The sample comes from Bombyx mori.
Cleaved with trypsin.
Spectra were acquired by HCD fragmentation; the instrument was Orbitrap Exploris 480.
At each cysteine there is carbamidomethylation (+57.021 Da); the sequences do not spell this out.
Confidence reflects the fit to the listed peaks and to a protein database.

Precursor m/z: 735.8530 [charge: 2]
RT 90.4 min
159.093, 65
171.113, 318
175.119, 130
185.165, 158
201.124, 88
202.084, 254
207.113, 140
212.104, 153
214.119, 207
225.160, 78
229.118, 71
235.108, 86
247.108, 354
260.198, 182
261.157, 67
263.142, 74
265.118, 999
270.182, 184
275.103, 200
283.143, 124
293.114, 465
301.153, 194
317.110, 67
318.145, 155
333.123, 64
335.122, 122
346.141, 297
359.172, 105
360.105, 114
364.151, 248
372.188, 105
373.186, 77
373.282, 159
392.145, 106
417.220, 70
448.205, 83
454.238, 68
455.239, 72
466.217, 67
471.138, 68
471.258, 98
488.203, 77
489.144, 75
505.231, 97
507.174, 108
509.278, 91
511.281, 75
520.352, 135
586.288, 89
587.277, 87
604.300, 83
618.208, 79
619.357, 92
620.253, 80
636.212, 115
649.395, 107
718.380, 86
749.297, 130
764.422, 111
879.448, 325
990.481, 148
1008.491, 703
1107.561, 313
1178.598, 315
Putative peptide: EYAVEDDEFLLK [99%]
Modified residues: none; Chemical formula: C67H99N13O24; Calculated mass: 1469.6926 Da; Matched intensity: 58%; Bond coverage: 9 of 11; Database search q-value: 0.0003; From protein: GB1/RHD3-type G domain-containing protein (101742225, A0A8R1WMJ9); Taxon: Bombyx mori; Precursor neutral mass: 1469.691 Da; Order taken from the database: E1-Y2, L11-K12
Explained peaks:
265.118 a2
1008.491 y8
293.114 b2
879.448 y7
171.113 internal AV
1178.598 y10
1107.561 y9
346.141 b3-H2O
364.151 b3
275.103 b2-H2O
260.198 y2
373.282 y3
990.481 y8-H2O
207.113 internal YA-CO
520.352 y4
360.105 internal EDD
764.422 y6
507.174 internal DDEF
649.395 y5
392.145 internal DEF
505.231 internal DEFL
201.124 internal VE-CO
235.108 internal YA
489.144 internal EDDE
229.118 internal VE